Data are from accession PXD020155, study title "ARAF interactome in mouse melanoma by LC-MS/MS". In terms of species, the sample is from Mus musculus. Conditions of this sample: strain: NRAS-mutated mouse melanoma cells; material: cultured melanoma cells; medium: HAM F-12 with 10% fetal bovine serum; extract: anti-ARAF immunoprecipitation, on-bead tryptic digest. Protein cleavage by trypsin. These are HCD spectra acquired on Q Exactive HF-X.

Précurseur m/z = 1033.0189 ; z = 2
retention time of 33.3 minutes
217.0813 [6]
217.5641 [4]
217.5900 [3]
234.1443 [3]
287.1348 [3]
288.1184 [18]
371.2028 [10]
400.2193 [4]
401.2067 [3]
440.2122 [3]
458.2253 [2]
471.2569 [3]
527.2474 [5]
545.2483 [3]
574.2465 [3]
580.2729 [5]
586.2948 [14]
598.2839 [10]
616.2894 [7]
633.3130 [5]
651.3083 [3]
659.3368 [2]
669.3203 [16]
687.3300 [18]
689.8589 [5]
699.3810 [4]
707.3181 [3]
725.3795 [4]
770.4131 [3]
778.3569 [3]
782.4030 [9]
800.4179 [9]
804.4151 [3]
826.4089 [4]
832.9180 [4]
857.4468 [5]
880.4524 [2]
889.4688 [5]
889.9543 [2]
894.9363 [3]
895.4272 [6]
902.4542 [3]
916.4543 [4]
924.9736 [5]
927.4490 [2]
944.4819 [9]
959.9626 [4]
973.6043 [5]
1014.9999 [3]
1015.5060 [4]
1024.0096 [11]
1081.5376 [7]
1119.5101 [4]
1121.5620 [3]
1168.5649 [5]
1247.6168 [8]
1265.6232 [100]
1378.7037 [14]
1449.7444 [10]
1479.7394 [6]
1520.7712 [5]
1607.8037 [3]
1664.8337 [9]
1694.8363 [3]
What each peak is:
ion	m/z
y2	234.1443
y3	371.2028
y5	586.2948
y6	699.3810
y7	770.4131
y8	857.4468
y9	944.4819
y10	1081.5376
y11	1168.5649
y12	1265.6232
y12(2+)	633.3130
y13	1378.7037
y13(2+)	689.8589
y14	1449.7444
y14(2+)	725.3795
y15	1520.7712
y16	1607.8037
y16(2+)	804.4151
y17	1664.8337
y17(2+)	832.9180
y18(2+)	889.4688
y19(2+)	924.9736
b2	217.0813
b3	288.1184
b4	401.2067
b5	458.2253
b6	545.2483
b7	616.2894
b8	687.3300
b9	800.4179
b12	1121.5620
b16	1479.7394
b18	1694.8363
b19(2+)	916.4543
b20(2+)	959.9626
y9-17	927.4490
y12-18	1247.6168
y18-18(2+)	880.4524
b5-18	440.2122
b6-18	527.2474
b7-18	598.2839
b8-18	669.3203
b9-18	782.4030
a8	659.3368
precursor-18(2+)	1024.0096
int GSAA	287.1348
int AISQ	400.2193
Candidates:
- SEALGSAALPSHSSAISQHSK (99%)
Formula: C86H141N27O32
Precursor mass error: -0.2 ppm
Share of listed intensity explained: 87%
Bonds covered: 18 of 20
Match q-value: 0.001
Termini: one end was not made by the enzyme